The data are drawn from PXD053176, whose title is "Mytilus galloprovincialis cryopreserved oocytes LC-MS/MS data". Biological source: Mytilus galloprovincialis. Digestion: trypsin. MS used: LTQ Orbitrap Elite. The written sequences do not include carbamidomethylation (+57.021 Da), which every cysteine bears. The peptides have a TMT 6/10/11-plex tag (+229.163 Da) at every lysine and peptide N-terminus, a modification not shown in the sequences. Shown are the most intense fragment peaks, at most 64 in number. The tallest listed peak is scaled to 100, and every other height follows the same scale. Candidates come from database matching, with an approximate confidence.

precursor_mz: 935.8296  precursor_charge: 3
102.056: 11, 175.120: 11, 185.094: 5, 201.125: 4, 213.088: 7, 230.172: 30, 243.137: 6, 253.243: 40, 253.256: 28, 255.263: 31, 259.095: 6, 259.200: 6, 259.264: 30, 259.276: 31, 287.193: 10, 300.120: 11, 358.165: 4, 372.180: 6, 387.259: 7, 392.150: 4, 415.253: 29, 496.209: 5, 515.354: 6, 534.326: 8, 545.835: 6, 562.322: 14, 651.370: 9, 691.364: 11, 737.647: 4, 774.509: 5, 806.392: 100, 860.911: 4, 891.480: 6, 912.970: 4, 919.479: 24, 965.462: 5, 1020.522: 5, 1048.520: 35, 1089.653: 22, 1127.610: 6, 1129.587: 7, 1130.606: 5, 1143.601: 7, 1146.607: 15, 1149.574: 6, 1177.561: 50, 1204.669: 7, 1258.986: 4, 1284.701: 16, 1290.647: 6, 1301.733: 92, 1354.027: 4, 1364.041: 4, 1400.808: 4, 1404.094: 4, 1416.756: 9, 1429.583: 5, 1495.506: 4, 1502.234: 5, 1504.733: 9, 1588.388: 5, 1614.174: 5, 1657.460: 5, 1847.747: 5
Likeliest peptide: GQFEDLEELVDPDSVEEIKR (prob. 90%)
PTMs: only the fixed ones
Elemental formula: C117[13C]8H199N27[15N]2O43
Precursor mass error: +6.6 ppm
Intensity explained: 68%
Taxon: Mytilus galloprovincialis
Fragment annotation: y1 at 175.12 | y4 at 774.51 | y7 at 1089.65 | y8 at 1204.67 | y9 at 1301.73 | y9^2 at 651.37 | y10 at 1416.76 | b1 at 287.19 | b2 at 415.25 | b3 at 562.32 | b4 at 691.36 | b5 at 806.39 | b6 at 919.48 | b7 at 1048.52 | b8 at 1177.56 | b9 at 1290.65 | b11 at 1504.73 | y2-NH3 at 515.35 | y9-NH3 at 1284.70 | a1 at 259.20 | a2 at 387.26 | a3 at 534.33 | a6 at 891.48 | a7 at 1020.52 | a8 at 1149.57 | int. DP-CO at 185.09 | int. DP at 213.09 | int. LE at 243.14 | int. EE at 259.10 | int. PDS at 300.12 | int. EDL at 358.17 | int. LEE at 372.18 | int. FED at 392.15 | immonium E at 102.06 | tag ion at 230.17